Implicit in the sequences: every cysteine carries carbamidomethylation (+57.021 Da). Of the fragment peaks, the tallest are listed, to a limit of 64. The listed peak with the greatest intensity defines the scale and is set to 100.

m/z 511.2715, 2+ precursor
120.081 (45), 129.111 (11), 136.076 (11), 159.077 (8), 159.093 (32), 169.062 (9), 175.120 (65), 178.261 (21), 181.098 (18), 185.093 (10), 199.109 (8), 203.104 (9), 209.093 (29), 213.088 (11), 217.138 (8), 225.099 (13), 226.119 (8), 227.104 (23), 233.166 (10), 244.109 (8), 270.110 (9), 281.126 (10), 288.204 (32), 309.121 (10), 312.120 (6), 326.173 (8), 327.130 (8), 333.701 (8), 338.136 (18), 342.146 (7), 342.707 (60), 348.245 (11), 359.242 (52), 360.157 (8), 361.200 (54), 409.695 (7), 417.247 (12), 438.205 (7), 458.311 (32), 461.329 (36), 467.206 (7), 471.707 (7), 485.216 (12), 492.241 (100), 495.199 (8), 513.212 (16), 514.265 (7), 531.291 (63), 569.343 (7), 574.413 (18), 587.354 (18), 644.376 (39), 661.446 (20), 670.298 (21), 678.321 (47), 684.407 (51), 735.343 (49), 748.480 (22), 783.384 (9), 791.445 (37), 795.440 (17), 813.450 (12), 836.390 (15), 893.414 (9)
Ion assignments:
175.120 → y1+
288.204 → y2+
359.242 → y3+
458.311 → y4+
587.354 → y5+
684.407 → y6+
342.707 → y6++
813.450 → y7+
209.093 → b2+
338.136 → b3+
569.343 → y5-H2O+
333.701 → y6-H2O++
795.440 → y7-H2O+
181.098 → a2+
326.173 → int PEV
Call: [-17.0265]-QPEPEVAIR
Assignment confidence: very strong, 99%
Close rivals: n/a
Modifications: cyclisation to pyroglutamate on the N-terminus | Elemental formula: C45H72N12O15 | Theoretical neutral mass: 1020.5240 Da | Explained intensity: 31% | Backbone bonds with an ion: 7 of 8 | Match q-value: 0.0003 | Observed mass: 1020.528 Da

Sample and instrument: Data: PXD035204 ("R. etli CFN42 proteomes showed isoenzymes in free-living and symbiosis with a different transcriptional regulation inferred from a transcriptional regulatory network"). The material is from Rhizobium etli CFN 42. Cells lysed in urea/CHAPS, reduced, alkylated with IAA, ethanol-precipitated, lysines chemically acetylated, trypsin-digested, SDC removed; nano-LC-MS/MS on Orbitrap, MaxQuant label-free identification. Sample conditions: strain: CFN42; material: bacteroids from root nodules; setting: symbiosis with Phaseolus vulgaris; time: 18 days post-inoculation. Proteolytic enzyme: trypsin. Acquisition details: instrument LTQ, fragmentation HCD.